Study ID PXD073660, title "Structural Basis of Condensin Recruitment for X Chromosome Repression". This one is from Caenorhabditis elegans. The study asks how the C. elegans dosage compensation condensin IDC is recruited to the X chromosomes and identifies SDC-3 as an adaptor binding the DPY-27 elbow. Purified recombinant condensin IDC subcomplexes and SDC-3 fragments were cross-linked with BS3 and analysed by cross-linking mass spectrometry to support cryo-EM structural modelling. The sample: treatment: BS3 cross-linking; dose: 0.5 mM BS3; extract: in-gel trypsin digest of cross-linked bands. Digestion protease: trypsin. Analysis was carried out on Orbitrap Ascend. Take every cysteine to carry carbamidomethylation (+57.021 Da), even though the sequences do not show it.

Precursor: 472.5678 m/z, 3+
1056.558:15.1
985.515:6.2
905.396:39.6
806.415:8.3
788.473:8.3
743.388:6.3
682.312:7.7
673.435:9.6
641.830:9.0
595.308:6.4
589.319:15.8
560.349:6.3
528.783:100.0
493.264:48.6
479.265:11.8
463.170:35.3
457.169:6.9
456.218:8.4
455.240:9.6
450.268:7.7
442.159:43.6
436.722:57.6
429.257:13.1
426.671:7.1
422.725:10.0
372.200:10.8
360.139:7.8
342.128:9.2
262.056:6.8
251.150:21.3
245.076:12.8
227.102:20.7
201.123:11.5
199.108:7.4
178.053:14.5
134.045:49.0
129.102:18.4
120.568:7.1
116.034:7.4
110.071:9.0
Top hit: LHQNLHELAPED, probability 99%
PTMs: none; Molecular formula: C61H94N18O21; Calculated mass: 1414.6841 Da; Share of listed intensity explained: 56%; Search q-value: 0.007; Precursor neutral mass: 1414.682 Da; Specificity: one end was not made by the enzyme
Assignments:
134.05	y1 +D
360.14	y3 +PE
251.15	b2 +LH
743.39	b6
372.20	b6^2
436.72	b7^2 +E
985.52	b8 +L
493.26	b8^2
1056.56	b9 +A
528.78	b9^2
641.83	b11^2 +PE
116.03	y1-H2O
245.08	y2-H2O
342.13	y3-H2O
199.11	internal PE-CO
227.10	internal PE
110.07	imm H